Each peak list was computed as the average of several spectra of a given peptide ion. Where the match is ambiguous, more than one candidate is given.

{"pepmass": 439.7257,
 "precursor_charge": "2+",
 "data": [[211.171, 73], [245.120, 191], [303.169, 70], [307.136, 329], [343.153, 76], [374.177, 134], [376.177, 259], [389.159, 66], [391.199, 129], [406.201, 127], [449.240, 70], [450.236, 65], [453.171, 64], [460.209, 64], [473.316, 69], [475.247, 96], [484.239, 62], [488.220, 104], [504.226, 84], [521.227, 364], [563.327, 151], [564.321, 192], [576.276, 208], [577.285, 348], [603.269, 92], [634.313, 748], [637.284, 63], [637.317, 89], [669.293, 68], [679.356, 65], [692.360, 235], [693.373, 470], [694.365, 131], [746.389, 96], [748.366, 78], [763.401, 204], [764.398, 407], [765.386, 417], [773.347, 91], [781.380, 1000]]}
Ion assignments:
307.14 → y2 +C[+57.0215]K
406.20 → y3 +V
521.23 → y4 +D
634.31 → y5 +L
781.38 → y6 +F
391.20 → y6^2+
245.12 → b2 +PF
376.18 → int FLD
475.25 → int FLDV
Leading candidate: PFLDVC[+57.0215]K (confidence 0.99)
Modified residues: carbamidomethylation on C6 | Calculated mass: 877.4368 Da | Order not fixed by the main ion series: C6-K7

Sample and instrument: In terms of species, the sample is from Zea mays. MS/MS fragmentation: CID.